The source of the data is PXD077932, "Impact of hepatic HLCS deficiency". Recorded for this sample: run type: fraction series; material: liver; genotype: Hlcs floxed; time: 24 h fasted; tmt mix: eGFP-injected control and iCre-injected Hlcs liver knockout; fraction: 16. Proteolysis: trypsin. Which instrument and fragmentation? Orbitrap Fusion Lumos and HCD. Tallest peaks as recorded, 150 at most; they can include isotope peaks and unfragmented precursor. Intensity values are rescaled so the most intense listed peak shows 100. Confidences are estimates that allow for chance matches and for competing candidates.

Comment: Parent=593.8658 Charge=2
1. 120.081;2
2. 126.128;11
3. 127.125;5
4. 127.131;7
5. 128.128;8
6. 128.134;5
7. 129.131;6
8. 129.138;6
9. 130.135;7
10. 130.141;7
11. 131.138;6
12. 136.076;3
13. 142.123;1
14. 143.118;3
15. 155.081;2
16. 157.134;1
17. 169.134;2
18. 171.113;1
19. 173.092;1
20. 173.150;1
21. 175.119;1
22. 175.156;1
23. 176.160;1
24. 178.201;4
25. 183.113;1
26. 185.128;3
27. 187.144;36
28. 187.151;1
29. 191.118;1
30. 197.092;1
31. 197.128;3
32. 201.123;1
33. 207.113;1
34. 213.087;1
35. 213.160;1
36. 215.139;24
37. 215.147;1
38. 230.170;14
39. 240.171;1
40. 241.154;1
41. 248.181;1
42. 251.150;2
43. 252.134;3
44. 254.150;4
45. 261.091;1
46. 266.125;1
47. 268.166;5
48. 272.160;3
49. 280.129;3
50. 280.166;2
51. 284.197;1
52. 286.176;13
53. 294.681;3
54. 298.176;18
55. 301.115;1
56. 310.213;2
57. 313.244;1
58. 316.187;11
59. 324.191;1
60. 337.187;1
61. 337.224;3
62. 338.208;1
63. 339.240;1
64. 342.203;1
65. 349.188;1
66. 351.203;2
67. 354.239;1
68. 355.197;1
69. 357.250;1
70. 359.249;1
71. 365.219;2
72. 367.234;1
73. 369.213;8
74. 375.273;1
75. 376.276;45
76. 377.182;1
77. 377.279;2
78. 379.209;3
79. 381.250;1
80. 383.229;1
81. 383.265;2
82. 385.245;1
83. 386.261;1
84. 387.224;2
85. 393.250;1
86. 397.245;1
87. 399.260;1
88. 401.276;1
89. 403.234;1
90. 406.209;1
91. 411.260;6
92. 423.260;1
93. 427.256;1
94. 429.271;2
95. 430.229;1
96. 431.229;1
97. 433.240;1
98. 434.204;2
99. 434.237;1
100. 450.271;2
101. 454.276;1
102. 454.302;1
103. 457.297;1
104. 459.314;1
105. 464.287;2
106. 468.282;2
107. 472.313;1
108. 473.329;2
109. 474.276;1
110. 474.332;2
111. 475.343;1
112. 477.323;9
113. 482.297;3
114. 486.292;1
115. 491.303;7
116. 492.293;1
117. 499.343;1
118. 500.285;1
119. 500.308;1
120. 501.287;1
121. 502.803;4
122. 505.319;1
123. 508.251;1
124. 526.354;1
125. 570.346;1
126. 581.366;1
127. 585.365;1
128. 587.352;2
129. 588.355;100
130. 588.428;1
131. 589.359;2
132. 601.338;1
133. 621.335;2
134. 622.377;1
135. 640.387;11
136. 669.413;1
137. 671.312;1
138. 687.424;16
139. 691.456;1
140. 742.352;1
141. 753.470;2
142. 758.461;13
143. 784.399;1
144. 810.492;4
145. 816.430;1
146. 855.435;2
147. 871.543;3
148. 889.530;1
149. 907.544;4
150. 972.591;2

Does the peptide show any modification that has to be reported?
Yes. Reportable: a TMT 6/10/11-plex tag on K9.

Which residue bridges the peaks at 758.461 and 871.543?
The two peaks differ by 113.082; this matches leucine or isoleucine (L/I), residue mass 113.084.

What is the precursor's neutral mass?
Applying (m/z − 1.00728) × 2 yields 1185.717 Da.

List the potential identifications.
{"TITIAVPDK(+229.16)": "confident, 99%"}

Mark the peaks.
tag reporter 126.128, tag reporter 127.125, tag reporter 127.131, tag reporter 128.128, tag reporter 128.134, tag reporter 129.131, tag reporter 129.138, tag reporter 130.135, tag reporter 130.141, tag reporter 131.138, internal-AV-CO 143.118, internal-IA-CO 157.134, internal-AV 171.113, internal-IA 185.128, a2 187.144, b2-H2O 197.128, internal-PD 213.087, b2 215.139, cleaved tag 230.170, internal-AVP 268.166, internal-IAV 284.197, internal-TIA 286.176, b3-H2O 298.176, b3 316.187, y1-NH3 359.249, y1 376.276, y1 M+1 377.279, internal-IAVP 381.250, internal-TIAV 385.245, internal-ITIA 399.260, a4 401.276, b4-H2O 411.260, b4 429.271, a5 472.313, y2-NH3 474.276, b5-H2O 482.297, y2 491.303, b5 500.308, y3-H2O 570.346, b6-H2O 581.366, y3 588.355, y3 M+1 589.359, y4-H2O 669.413, y4 687.424, y5 758.461, y6 871.543, y7 972.591

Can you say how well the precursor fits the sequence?
Error in ppm: -0.1 (calculated m/z 593.8659).

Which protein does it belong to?
Lysosome-associated membrane glycoprotein 2 (Lamp2, P17047), residues 59 to 67.

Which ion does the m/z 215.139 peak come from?
The signal at m/z 215.139 is annotated b2: the first 2 residues (TI), charge 1+.